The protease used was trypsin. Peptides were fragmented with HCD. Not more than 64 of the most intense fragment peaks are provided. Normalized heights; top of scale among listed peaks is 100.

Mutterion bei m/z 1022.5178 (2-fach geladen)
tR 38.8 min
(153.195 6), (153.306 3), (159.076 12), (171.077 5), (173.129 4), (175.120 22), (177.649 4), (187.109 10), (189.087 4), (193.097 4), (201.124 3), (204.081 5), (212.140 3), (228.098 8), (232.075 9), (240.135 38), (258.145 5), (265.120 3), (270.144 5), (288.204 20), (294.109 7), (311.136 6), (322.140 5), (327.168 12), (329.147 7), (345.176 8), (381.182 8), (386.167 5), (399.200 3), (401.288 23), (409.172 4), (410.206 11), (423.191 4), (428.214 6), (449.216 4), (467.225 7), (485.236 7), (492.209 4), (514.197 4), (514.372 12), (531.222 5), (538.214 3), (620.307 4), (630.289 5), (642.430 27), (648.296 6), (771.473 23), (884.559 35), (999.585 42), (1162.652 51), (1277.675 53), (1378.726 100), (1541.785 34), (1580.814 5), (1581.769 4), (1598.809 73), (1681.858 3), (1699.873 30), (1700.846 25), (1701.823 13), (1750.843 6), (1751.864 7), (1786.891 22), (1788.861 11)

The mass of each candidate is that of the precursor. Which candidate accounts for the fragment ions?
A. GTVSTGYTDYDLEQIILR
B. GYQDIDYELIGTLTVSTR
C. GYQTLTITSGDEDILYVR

Answer: A, GTVSTGYTDYDLEQIILR.

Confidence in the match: 0.99
Assigned peaks: 1378.726 -> y11, 1598.809 -> y13, 1277.675 -> y10, 1162.652 -> y9, 999.585 -> y8, 240.135 -> b3-H2O, 884.559 -> y7, 1541.785 -> y12, 642.430 -> y5, 401.288 -> y3, 771.473 -> y6, 1786.891 -> y15, 175.120 -> y1, 288.204 -> y2, 514.372 -> y4, 159.076 -> b2, 327.168 -> b4-H2O, 187.109 -> int VS, 345.176 -> b4, 485.236 -> b6-H2O, 428.214 -> b5-H2O, 648.296 -> b7-H2O, 171.077 -> int ST-H2O, 322.140 -> int TGY, 258.145 -> b3, 409.172 -> int STGY, 1581.769 -> y13-NH3, 189.087 -> int ST, 173.129 -> int TV-CO, 423.191 -> int TGYT, 201.124 -> int TV, 1681.858 -> y14-H2O, 265.120 -> int YT